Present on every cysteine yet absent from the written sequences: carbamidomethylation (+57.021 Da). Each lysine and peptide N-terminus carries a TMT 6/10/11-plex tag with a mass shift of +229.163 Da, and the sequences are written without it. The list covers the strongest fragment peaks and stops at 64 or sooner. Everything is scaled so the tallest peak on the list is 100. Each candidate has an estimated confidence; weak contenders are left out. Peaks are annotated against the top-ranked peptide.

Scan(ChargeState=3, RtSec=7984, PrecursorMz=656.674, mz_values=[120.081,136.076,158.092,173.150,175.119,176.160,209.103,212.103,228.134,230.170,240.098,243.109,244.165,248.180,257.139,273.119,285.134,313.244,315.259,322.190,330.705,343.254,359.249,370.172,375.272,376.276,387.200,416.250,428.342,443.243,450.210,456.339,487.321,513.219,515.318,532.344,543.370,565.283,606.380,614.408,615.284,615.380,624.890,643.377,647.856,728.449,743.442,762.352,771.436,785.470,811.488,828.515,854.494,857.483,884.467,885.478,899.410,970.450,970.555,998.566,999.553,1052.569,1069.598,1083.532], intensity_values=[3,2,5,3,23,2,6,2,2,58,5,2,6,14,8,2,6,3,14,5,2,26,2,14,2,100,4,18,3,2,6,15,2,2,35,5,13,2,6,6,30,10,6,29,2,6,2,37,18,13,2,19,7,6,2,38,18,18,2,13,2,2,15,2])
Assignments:
| m/z | ion |
|---|---|
| 230.170 | tag ion |
| 885.478 | b(5) |
| 762.352 | y(7) |
| 515.318 | b(2) |
| 615.284 | y(6) |
| 643.377 | b(3) |
| 175.119 | y(1) |
| 416.250 | b(1) |
| 899.410 | y(8) |
| 771.436 | b(4) |
| 970.450 | y(9) |
| 1069.598 | b(7) |
| 370.172 | y(3)-NH3 |
| 998.566 | b(6) |
| 615.380 | a(3) |
| 257.139 | int(HF-CO) |
| 857.483 | a(5) |
| 209.103 | int(AH) |
| 285.134 | int(HF) |
| 450.210 | y(8)^2+ |
| 322.190 | int(IAH) |
| 158.092 | y(1)-NH3 |
| 387.200 | y(3) |
| 120.081 | imm(F) |
| 487.321 | a(2) |
| 243.109 | int(QN) |
| 743.442 | a(4) |
| 1083.532 | y(10) |
| 1052.569 | b(7)-NH3 |
| 228.134 | int(VQ) |
| 273.119 | y(2)-NH3 |
| 212.103 | int(NP) |
Candidate: WVQQNIAHFGGNPDR (prob. 99%)
Formula: C85[13C]4H131N26[15N]O24
Protein: Cocaine esterase (CES2, O00748)
Location: 207-221
Taxon: Homo sapiens
Precursor neutral mass: 1967.000 Da

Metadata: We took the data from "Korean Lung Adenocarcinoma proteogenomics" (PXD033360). Species: Homo sapiens. Conditions of this sample: material: lung tissue; clinical group: never-smoker lung adenocarcinoma without EGFR or ALK alteration; extract: tryptic peptides, high-pH reversed-phase fraction, global proteome; fraction: 9. Digestion enzyme: trypsin. The spectra come from Q Exactive, and fragmentation was by HCD.